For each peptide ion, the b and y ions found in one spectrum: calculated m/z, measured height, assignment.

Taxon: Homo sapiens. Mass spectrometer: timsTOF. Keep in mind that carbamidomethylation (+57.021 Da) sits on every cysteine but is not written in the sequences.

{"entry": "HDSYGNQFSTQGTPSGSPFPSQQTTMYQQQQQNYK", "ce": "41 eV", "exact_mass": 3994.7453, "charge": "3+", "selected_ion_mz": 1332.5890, "mz": [552.2776, 674.2529, 680.3362, 808.3948, 936.4534, 949.3799, 1265.5182, 1269.0519, 1287.0898, 1337.6138], "height": [666, 799, 866, 999, 360, 653, 759, 679, 972, 613], "annotation": ["y4", "b6", "y5", "y6", "y7", "b8", "b11", "b24++", "y22++", "y23++"]}

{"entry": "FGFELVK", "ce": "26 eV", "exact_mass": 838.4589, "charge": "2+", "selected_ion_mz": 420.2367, "mz": [246.1812, 352.1656, 359.2653, 481.2082, 488.3079, 594.2922, 635.3763, 692.3978], "height": [435, 215, 199, 270, 318, 140, 130, 999], "annotation": ["y2", "b3", "y3", "b4", "y4", "b5", "y5", "y6"]}

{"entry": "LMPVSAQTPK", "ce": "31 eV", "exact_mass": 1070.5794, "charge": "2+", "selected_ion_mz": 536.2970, "mz": [244.1656, 342.1846, 345.2133, 473.2718, 528.2850, 544.3090, 631.3409, 727.3807, 730.4094, 827.4622, 828.4284, 958.5026], "height": [575, 313, 299, 214, 925, 568, 999, 166, 619, 859, 203, 299], "annotation": ["y2", "b3", "y3", "y4", "b5", "y5", "y6", "b7", "y7", "y8", "b8", "y9"]}

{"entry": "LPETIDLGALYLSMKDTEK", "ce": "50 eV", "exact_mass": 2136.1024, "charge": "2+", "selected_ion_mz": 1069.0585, "mz": [377.2031, 441.2344, 492.2300, 620.3250, 669.3454, 751.3655, 782.4294, 838.3975, 839.4509, 910.4880, 951.4816, 1023.5721, 1114.5449, 1186.6354, 1355.6875, 1468.7716, 1583.7986, 1696.8826], "height": [293, 207, 663, 999, 442, 549, 492, 314, 264, 492, 207, 385, 442, 428, 207, 250, 692, 221], "annotation": ["y3", "b4", "y4", "y5", "b6", "y6", "b7", "y7", "b8", "b9", "y8", "b10", "y9", "b11", "y12", "y13", "y14", "y15"]}

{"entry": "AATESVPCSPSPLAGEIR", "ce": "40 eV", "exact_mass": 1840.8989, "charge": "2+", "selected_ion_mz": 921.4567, "mz": [373.1718, 417.2456, 460.2038, 474.2671, 545.3042, 559.2722, 656.3250, 755.4410, 816.3557, 842.4730, 903.3876, 939.5258, 1026.5579, 1087.4724, 1186.5885, 1283.6412, 1297.6093, 1368.6464, 1667.7946], "height": [290, 254, 535, 384, 401, 999, 125, 205, 170, 277, 268, 361, 227, 214, 205, 156, 187, 268, 214], "annotation": ["b4", "y3", "b5", "y4", "y5", "b6", "b7", "y7", "b8", "y8", "b9", "y9", "y10", "b11", "y11", "y12", "b13", "b14", "b17"]}

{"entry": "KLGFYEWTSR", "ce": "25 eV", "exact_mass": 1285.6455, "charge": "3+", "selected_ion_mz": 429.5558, "mz": [262.1510, 299.2078, 363.1987, 446.2762, 549.2780, 609.3395, 678.3206, 738.3821, 841.3839], "height": [443, 566, 999, 423, 394, 320, 379, 532, 458], "annotation": ["y2", "b3", "y3", "b4", "y4", "b5", "y5", "b6", "y6"]}